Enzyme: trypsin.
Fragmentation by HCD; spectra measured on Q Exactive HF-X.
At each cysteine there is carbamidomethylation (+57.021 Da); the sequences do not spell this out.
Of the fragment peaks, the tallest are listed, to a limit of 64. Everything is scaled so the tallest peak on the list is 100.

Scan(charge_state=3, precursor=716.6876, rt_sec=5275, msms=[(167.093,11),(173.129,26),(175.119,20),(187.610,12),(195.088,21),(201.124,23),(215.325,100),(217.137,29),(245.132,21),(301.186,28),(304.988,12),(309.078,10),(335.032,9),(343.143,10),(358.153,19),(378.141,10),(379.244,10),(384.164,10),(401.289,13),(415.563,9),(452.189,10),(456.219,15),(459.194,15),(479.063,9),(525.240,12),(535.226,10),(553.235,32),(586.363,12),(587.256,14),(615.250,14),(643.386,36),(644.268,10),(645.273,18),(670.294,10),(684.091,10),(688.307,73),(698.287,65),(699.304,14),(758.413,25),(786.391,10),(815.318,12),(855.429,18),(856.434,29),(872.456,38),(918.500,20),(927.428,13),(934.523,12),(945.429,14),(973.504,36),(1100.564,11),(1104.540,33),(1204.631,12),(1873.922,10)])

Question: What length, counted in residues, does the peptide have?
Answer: 20 residues long.

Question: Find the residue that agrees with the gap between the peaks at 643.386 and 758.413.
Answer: Observed 115.027, residue mass 115.027, matched to aspartate (D).

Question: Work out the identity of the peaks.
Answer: y1+ +R 175.119, y3+ +IL 401.289, y5+ +NA 586.363, y6+ +G 643.386, y7+ +D 758.413, y8+ +N 872.456, y9+ +T 973.504, y10+ +M 1104.540, b2+ +ML 245.132, b9+ 945.429, y8-NH3+ 855.429, b8-NH3+ 815.318, b9-H2O+ 927.428, a2+ 217.137, internal-MNP 343.143

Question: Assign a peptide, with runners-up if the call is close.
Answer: MLMNPMGGIVMTNDGNAILR
Confidence: 99%

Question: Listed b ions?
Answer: b2 and b9.

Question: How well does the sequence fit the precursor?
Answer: The m/z should be 716.6859 in theory, so the error is +2.3 ppm.